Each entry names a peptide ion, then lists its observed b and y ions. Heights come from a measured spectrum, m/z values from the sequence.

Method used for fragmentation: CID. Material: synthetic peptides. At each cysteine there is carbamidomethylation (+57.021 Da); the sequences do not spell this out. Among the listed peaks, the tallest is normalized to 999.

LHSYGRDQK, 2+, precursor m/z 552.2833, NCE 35
251.150 576 b(2)
275.171 186 y(2)
302.164 34 y(5)++
338.182 85 b(3)
357.688 34 b(6)++
390.198 17 y(3)
415.201 51 b(7)++
427.212 17 y(7)++
479.230 237 b(8)++
495.741 372 y(8)++
501.246 51 b(4)
546.299 372 y(4)
603.321 68 y(5)
714.368 85 b(6)
766.384 220 y(6)
829.395 898 b(7)
853.416 999 y(7)
957.454 135 b(8)

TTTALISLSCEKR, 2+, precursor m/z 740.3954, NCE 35
303.214 152 y(2)
304.150 38 b(3)
375.187 38 b(4)
432.257 38 y(3)
440.221 51 y(7)++
488.271 139 b(5)
496.763 25 y(8)++
553.305 38 y(9)++
588.824 63 y(10)++
592.287 202 y(4)
601.356 76 b(6)
639.348 480 y(11)++
653.340 76 b(12)++
679.319 531 y(5)
688.388 76 b(7)
689.872 101 y(12)++
792.403 278 y(6)
801.472 38 b(8)
879.435 999 y(7)
888.504 38 b(9)
992.519 797 y(8)
1048.534 13 b(10)
1105.603 202 y(9)
1176.641 63 y(10)
1177.577 63 b(11)
1277.688 25 y(11)
1305.672 63 b(12)

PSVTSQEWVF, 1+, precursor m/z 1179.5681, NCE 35
385.208 30 b(4)
600.299 130 b(6)
729.341 220 b(7)
795.367 10 y(6)
896.415 30 y(7)
915.421 400 b(8)
995.483 30 y(8)
1014.489 999 b(9)
1082.515 10 y(9)

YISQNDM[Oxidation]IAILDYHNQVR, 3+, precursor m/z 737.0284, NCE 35
277.155 50 b(2)
364.187 10 b(3)
408.709 30 y(6)++
516.289 20 y(4)
522.765 20 y(8)++
579.307 10 y(9)++
614.825 40 y(10)++
653.348 20 y(5)
671.367 20 y(11)++
721.315 10 b(6)
802.398 50 y(13)++
816.411 20 y(6)
859.420 200 y(14)++
923.449 60 y(15)++
931.438 30 y(7)
966.965 999 y(16)++
968.449 450 b(16)++
1023.507 10 y(17)++
1044.522 20 y(8)

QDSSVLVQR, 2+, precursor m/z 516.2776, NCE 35
175.119 380 y(1)
244.093 523 b(2)
303.178 999 y(2)
331.125 143 b(3)
402.246 856 y(3)
614.398 333 y(5)
630.309 48 b(6)
701.430 333 y(6)
788.462 285 y(7)

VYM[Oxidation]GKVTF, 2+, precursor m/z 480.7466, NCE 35
166.086 220 y(1)
263.139 320 b(2)
267.134 140 y(2)
347.683 20 b(6)++
349.681 110 y(6)++
366.202 40 y(3)
398.207 170 b(7)++
410.174 100 b(3)
431.212 470 y(7)++
467.196 30 b(4)
551.319 400 y(5)
595.291 50 b(5)
694.359 170 b(6)
698.354 999 y(6)
795.407 390 b(7)
861.417 50 y(7)